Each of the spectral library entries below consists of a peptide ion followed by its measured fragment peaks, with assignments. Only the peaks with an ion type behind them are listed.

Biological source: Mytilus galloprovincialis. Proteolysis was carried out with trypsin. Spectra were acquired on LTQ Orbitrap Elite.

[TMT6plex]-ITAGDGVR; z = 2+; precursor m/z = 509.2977
112.0867	5	immonium R-NH3
158.0923	27	y1-NH3
175.1189	78	y1
230.0771	5	GDG internal
230.1699	97	tag ion
257.1611	6	y2-NH3
301.1138	7	AGDG internal
314.1827	8	y3-NH3
315.2589	21	a1
331.2084	100	y3
343.2538	19	b1
345.1404	5	TAGD internal
429.2092	5	y4-NH3
444.3020	14	b2
515.3389	9	b3
572.3605	13	b4
574.2950	7	y6
675.3412	25	y7
687.3866	46	b5
744.4088	38	b6
How sure: 0.99

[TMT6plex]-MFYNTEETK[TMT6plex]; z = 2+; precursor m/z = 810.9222
120.0808	5	immonium F
136.0755	5	immonium Y
230.1704	100	tag ion
333.2158	30	a1
361.2108	45	b1
376.2759	14	y1
425.1820	1	FYN internal
477.3226	11	y2
480.2844	13	a2
508.2795	28	b2
588.3529	3	y3-H2O
606.3650	8	y3
643.3484	8	a3
671.3409	10	b3
735.4063	6	y4
757.3902	4	a4
785.3844	13	b4
818.4429	1	y5-H2O
836.4551	7	y5
858.4389	5	a5
868.4165	1	b5-H2O
886.4339	6	b5
933.4665	2	y6-NH3
950.4974	7	y6
987.4823	4	a6
1015.4778	4	b6
1144.5039	6	b7
How sure: 0.99

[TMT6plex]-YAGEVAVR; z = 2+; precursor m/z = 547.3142
102.0549	3	immonium E
112.0866	5	immonium R-NH3
136.0757	10	immonium Y
158.0924	13	y1-NH3
175.1189	63	y1
230.1702	55	tag ion
257.1608	14	y2-NH3
258.1086	14	AGE internal
274.1879	5	y2
286.1397	7	GEV internal
328.1978	10	y3-NH3
345.2247	6	y3
357.1769	13	AGEV internal
365.2384	11	a1
393.2332	19	b1
427.2664	3	y4-NH3
436.2764	3	a2
444.2924	16	y4
464.2709	9	b2
521.2916	18	b3
622.3398	24	a4
630.3568	9	y6
650.3341	100	b4
701.3945	24	y7
721.4071	13	a5
749.4023	39	b5
792.4438	3	a6
820.4409	25	b6
1093.6179	20	precursor
How sure: 0.99